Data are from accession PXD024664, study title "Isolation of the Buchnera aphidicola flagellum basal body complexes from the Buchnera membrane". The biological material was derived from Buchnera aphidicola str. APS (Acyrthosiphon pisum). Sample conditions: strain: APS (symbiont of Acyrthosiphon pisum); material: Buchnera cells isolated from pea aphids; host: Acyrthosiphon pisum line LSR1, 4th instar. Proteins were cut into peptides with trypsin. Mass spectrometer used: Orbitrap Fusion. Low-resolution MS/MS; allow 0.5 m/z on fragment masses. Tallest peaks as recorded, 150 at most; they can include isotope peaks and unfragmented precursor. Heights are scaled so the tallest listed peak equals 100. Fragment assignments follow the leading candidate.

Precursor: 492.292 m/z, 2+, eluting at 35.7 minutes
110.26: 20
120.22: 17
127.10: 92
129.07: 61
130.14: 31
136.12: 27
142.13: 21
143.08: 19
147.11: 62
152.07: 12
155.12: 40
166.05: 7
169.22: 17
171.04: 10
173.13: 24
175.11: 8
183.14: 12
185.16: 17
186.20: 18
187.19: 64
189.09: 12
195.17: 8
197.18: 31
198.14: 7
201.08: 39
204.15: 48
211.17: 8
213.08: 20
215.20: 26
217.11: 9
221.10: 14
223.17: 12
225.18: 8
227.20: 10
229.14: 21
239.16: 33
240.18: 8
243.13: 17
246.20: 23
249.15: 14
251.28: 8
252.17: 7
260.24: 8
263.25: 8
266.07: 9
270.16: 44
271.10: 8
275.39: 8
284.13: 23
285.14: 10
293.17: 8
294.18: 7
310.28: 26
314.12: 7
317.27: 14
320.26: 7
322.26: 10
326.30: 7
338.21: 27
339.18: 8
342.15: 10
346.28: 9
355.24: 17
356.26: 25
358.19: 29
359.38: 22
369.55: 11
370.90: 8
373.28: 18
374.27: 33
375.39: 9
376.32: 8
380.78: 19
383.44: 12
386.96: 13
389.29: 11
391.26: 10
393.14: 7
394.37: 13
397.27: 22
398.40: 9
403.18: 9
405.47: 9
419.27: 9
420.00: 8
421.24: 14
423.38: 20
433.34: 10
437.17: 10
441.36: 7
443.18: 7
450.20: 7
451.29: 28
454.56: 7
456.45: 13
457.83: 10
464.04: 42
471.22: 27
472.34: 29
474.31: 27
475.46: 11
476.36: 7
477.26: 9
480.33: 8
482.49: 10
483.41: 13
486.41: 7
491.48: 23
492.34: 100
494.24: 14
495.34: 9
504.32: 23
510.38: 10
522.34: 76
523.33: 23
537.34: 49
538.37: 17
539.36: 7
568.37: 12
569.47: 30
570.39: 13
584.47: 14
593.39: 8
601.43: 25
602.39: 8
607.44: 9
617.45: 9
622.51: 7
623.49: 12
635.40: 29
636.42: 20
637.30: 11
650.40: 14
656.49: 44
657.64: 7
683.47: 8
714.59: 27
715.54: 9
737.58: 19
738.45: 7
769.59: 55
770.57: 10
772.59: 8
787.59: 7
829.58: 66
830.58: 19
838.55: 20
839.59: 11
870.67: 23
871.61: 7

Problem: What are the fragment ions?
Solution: y1 +K (147.11); y2 +V (246.20); y4 +LL (472.34); y5 +E (601.43); y6 +L (714.59); y7 +D (829.58); y8²⁺ +P (464.04); b2 +GP (155.12); b3 +D (270.16); b7 (738.45); y1-H2O (129.07); a2 (127.10); precursor-H2O²⁺ (483.41); y5 isotope (602.39); y6 isotope (715.54); y7 isotope (830.58)

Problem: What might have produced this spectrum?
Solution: GPDLELLVK [99%]